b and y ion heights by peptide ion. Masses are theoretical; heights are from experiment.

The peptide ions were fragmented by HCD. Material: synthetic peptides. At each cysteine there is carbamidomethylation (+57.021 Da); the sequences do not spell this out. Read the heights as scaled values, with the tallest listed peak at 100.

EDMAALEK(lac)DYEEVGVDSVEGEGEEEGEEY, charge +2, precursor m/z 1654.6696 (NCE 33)
• '182.081' '43' y1
• '245.077' '66' b2
• '447.154' '58' b4
• '518.192' '100' b5
• '631.276' '73' b6
• '760.318' '64' b7
• '960.434' '56' b8

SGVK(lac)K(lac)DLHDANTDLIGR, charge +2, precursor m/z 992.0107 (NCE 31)
• '145.061' '7' b2
• '175.119' '67' y1
• '232.140' '49' y2
• '244.129' '39' b3
• '345.224' '17' y3
• '430.235' '3' y8^2+
• '444.245' '58' b4
• '458.309' '64' y4
• '573.336' '8' y5
• '612.820' '25' y11^2+
• '644.361' '12' b5
• '674.383' '8' y6
• '770.392' '17' y13^2+
• '788.426' '19' y7
• '819.902' '13' b14^2+
• '859.463' '51' y8
• '870.450' '28' y14^2+
• '872.472' '16' b7
• '876.444' '31' b15^2+
• '948.495' '38' y16^2+
• '1009.531' '22' b8
• '1111.549' '100' y10
• '1124.558' '35' b9
• '1195.595' '7' b10
• '1224.633' '29' y11
• '1309.638' '16' b11
• '1339.660' '40' y12
• '1539.776' '25' y13
• '1638.797' '10' b14
• '1739.892' '7' y14
• '1751.881' '3' b15

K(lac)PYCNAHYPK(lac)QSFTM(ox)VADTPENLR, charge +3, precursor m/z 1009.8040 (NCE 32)
• '175.119' '13' y1
• '288.203' '3' y2
• '298.176' '23' b2
• '314.674' '1' y5^2+
• '402.246' '8' y3
• '461.239' '22' b3
• '553.740' '1' b8^2+
• '581.282' '5' y10^2+
• '628.341' '61' y5
• '631.806' '7' y11^2+
• '705.340' '1' y12^2+
• '729.389' '54' y6
• '766.354' '1' b11^2+
• '809.870' '5' b12^2+
• '812.885' '2' y14^2+
• '844.416' '55' y7
• '912.943' '4' y15^2+
• '915.453' '100' y8
• '961.470' '31' y16^2+
• '1014.521' '41' y9
• '1043.001' '12' y17^2+
• '1106.472' '4' b8
• '1111.531' '5' y18^2+
• '1161.557' '25' y10
• '1204.071' '4' y20^2+
• '1249.062' '3' b20^2+
• '1262.604' '23' y11
• '1313.583' '3' b21^2+
• '1409.673' '3' y12
• '1496.705' '10' y13
• '1624.764' '6' y14
• '1824.880' '1' y15
• '1921.932' '3' y16